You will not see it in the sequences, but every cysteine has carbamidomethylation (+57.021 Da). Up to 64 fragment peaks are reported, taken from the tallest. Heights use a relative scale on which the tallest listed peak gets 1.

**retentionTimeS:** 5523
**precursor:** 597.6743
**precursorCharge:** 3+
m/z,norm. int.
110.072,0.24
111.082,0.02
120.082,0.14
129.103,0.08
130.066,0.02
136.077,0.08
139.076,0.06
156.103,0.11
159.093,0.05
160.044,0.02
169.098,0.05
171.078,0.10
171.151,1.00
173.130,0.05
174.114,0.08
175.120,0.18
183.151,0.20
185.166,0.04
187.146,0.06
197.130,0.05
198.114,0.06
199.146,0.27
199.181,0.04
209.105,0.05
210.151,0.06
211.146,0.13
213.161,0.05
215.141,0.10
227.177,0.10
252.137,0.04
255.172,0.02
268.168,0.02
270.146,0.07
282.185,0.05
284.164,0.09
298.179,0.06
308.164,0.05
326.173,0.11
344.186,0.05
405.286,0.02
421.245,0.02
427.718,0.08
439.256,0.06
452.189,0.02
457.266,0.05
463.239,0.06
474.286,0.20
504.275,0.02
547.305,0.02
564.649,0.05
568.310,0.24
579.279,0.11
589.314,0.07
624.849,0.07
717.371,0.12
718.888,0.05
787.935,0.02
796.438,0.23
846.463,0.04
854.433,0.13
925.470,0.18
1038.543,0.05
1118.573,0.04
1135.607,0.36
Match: RVVSTLPIAHQDWLR - near certain, 99%
Monoisotopic mass: 1789.9951 Da
Intensity explained: 37%
Backbone bonds with an ion: 10 of 14
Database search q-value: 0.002
Measured neutral mass: 1790.001 Da
Cleavage: one end was not made by the enzyme
Annotation: 110.072 imm H, 120.082 b2-NH3 2+, 159.093 imm W, 175.120 y1, 282.185 int. PIA, 427.718 y6 2+, 452.189 int. AHQD, 463.239 y7 2+, 474.286 y3, 547.305 int. PIAHQ, 568.310 y9 2+, 589.314 y4, 624.849 y10 2+, 717.371 y5, 718.888 y12 2+, 854.433 y6, 925.470 y7, 1038.543 y8, 1118.573 y9-NH3, 1135.607 y9

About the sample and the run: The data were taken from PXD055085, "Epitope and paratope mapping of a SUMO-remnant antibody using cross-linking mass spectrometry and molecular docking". The biological source of the sample is Oryctolagus sp. 'Rabbit_OD'. Recorded for this sample: material: purified SUMO-remnant antibody; treatment: cross-linked with NQTGG peptide (DSS). Digestion: trypsin.